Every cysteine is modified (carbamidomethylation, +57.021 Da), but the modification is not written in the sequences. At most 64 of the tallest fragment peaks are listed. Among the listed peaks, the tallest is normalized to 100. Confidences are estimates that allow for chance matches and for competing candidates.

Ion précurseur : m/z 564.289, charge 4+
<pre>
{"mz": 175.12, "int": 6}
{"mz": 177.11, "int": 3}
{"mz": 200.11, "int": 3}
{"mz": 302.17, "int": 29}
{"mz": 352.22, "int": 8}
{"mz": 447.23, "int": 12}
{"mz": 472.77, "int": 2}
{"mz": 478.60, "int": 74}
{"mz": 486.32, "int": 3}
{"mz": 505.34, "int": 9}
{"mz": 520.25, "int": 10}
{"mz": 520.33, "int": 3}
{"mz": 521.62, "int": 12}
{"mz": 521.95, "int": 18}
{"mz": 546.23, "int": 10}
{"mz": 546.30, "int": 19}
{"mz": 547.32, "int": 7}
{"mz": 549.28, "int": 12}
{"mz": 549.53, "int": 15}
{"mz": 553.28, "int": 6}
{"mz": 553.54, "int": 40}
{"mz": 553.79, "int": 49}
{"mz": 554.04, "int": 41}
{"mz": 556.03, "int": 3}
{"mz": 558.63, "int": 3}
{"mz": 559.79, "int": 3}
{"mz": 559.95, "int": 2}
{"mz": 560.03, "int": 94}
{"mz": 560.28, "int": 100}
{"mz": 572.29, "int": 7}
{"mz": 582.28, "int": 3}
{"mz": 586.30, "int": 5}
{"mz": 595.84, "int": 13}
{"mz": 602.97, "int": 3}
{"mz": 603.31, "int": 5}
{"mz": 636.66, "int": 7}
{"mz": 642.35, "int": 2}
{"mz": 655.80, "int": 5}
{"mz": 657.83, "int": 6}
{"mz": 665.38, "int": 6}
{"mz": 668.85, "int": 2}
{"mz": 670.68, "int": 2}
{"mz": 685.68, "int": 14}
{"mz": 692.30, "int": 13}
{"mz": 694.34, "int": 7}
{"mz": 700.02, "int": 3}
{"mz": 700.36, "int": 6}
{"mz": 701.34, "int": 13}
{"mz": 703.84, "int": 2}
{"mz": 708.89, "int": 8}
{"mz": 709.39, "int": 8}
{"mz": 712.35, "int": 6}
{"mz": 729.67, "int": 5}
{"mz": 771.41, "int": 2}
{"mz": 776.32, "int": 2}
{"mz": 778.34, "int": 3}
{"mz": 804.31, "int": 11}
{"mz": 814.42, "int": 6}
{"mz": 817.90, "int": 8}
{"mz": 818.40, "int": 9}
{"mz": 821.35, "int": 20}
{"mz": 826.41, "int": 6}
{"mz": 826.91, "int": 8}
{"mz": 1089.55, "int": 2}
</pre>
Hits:
  (carb)-RFTDEESRVFLLDRGNTR, near certain, 99%
Mods: carbamylation on the N-terminus
Theoretical neutral mass: 2253.1250 Da
Cleavages seen: 12 of 17
Source protein: Bcl-2-associated transcription factor 1 (BCLAF1, Q9NYF8)
Location: 339-356
Organism: Homo sapiens
Observed mass: 2253.127 Da
Order not fixed by the main ion series: D4-E5, S7-R8, L12-D13, G15-T17
Ions assigned: 560.28 (parent-NH3⁴⁺ 13C), 560.03 (parent-NH3⁴⁺), 478.60 (y12³⁺), 302.17 (y5²⁺), 821.35 (b6), 546.30 (y9²⁺), 521.95 (y13³⁺ 13C), 685.68 (y17³⁺), 701.34 (y6-NH3), 595.84 (y10²⁺), 692.30 (b5), 447.23 (y4), 521.62 (y13³⁺), 804.31 (b6-NH3), 546.23 (b4-NH3), 818.40 (b13-NH3²⁺ 13C), 826.91 (b13²⁺ 13C), 709.39 (y12-NH3²⁺ 13C), 708.89 (y12-NH3²⁺), 817.90 (b13-NH3²⁺), 636.66 (y16³⁺), 814.42 (y7-NH3), 712.35 (b11²⁺), 700.36 (y6-H2O), 665.38 (y11-NH3²⁺), 826.41 (b13²⁺), 175.12 (y1), 586.30 (y5-NH3), 655.80 (b10²⁺), 603.31 (b14³⁺), 559.79 (parent-H2O⁴⁺), 602.97 (y15³⁺), 200.11 (b1), 582.28 (b9²⁺), 703.84 (b11-NH3²⁺), 472.77 (y8²⁺)

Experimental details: Organism of origin: Homo sapiens. The sample: strain: U2OS; treatment: hydroxyurea; time: 24 h; extract: His10-SUMO-2 conjugate purification (denaturing). Protein digestion was performed with trypsin. The spectra were recorded with HCD fragmentation.